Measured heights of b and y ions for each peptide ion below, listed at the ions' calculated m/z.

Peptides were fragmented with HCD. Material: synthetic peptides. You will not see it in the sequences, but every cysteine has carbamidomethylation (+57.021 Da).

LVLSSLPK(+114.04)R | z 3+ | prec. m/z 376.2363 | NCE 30
175.119 : 23 y1 / 213.160 : 27 b2 / 257.658 : 25 y3^2 / 326.244 : 5 b3 / 401.233 : 8 y6^2 /
417.257 : 14 y2 / 457.775 : 18 y7^2 / 514.310 : 100 y3 / 627.394 : 6 y4 / 714.426 : 17 y5 /
801.458 : 23 y6 / 914.542 : 2 y7

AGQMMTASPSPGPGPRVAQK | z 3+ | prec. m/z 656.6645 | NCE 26
129.066 : 6 b2 / 257.124 : 33 b3 / 388.165 : 14 b4 / 503.793 : 18 y10^2 / 519.205 : 12 b5 /
547.309 : 4 y11^2 / 595.836 : 53 y12^2 / 620.253 : 6 b6 / 639.352 : 59 y13^2 / 674.870 : 49 y14^2 /
691.290 : 2 b7 / 725.394 : 100 y15^2 / 778.322 : 4 b8 / 790.914 : 71 y16^2 / 856.435 : 45 y17^2 /
1006.579 : 6 y10 / 1190.664 : 4 y12

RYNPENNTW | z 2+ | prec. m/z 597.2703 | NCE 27
205.097 : 66 y1 / 306.145 : 25 y2 / 320.172 : 8 b2 / 434.215 : 94 b3 / 444.702 : 10 b7^2 /
495.225 : 50 b8^2 / 660.310 : 42 b5 / 760.326 : 15 y6 / 774.353 : 43 b6 / 888.396 : 57 b7 /
989.444 : 100 b8

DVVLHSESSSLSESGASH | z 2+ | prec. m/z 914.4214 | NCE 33
156.077 : 100 y1 / 215.103 : 59 b2 / 243.109 : 59 y2 / 314.171 : 68 b3 / 371.167 : 18 y4 /
427.255 : 12 b4 / 458.199 : 31 y5 / 564.314 : 25 b5 / 577.788 : 1 b11^2 / 587.242 : 9 y6 /
621.304 : 1 b12^2 / 651.346 : 13 b6 / 674.274 : 23 y7 / 701.297 : 38 y14^2 / 729.341 : 1 b14^2 /
757.840 : 12 y15^2 / 780.389 : 7 b7 / 787.358 : 5 y8 / 807.374 : 7 y16^2 / 867.421 : 5 b8 /
874.390 : 8 y9 / 954.453 : 2 b9 / 961.422 : 7 y10 / 1041.485 : 3 b10 / 1048.454 : 10 y11 /
1154.569 : 3 b11 / 1177.497 : 8 y12 / 1264.529 : 24 y13 / 1401.588 : 9 y14 / 1514.672 : 2 y15

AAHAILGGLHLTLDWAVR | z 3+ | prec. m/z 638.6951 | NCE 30
143.081 : 2 b2 / 175.119 : 19 y1 / 274.187 : 2 y2 / 280.140 : 58 b3 / 345.224 : 4 y3 /
351.178 : 39 b4 / 464.262 : 23 b5 / 471.269 : 52 b10^2 / 527.811 : 14 b11^2 / 531.304 : 51 y4 /
555.806 : 33 y9^2 / 577.346 : 13 b6 / 578.335 : 12 b12^2 / 612.348 : 3 y10^2 / 640.859 : 4 y11^2 /
646.331 : 18 y5 / 669.370 : 26 y12^2 / 691.389 : 22 b8 / 692.391 : 14 b14^2 / 725.912 : 49 y13^2 /
759.415 : 27 y6 / 782.454 : 48 y14^2 / 804.473 : 28 b9 / 817.972 : 78 y15^2 / 860.462 : 100 y7 /
886.502 : 12 y16^2 / 941.532 : 2 b10 / 973.547 : 70 y8 / 1110.605 : 15 y9

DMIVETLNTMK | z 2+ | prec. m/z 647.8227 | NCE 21
147.113 : 3 y1 / 247.075 : 67 b2 / 278.153 : 2 y2 / 360.159 : 61 b3 / 379.201 : 4 y3 /
459.227 : 20 b4 / 468.247 : 3 y8^2 / 493.244 : 12 y4 / 524.789 : 23 y9^2 / 588.270 : 6 b5 /
590.309 : 1 y10^2 / 606.328 : 9 y5 / 689.317 : 4 b6 / 707.376 : 22 y6 / 802.401 : 1 b7 /
836.418 : 68 y7 / 935.487 : 100 y8 / 1048.571 : 26 y9

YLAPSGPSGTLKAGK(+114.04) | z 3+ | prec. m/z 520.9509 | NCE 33
261.156 : 13 y1 / 277.155 : 100 b2 / 318.177 : 13 y2 / 348.192 : 19 b3 / 366.224 : 1 y6^2 /
389.214 : 13 y3 / 486.777 : 23 y9^2 / 515.288 : 13 y10^2 / 517.309 : 16 y4 / 558.804 : 7 y11^2 /
586.819 : 2 b12^2 / 589.298 : 8 b6 / 607.330 : 84 y12^2 / 630.393 : 13 y5 / 642.849 : 47 y13^2 /
731.441 : 12 y6 / 788.462 : 15 y7 / 875.495 : 13 y8 / 972.547 : 18 y9 / 1029.569 : 16 y10 /
1116.601 : 18 y11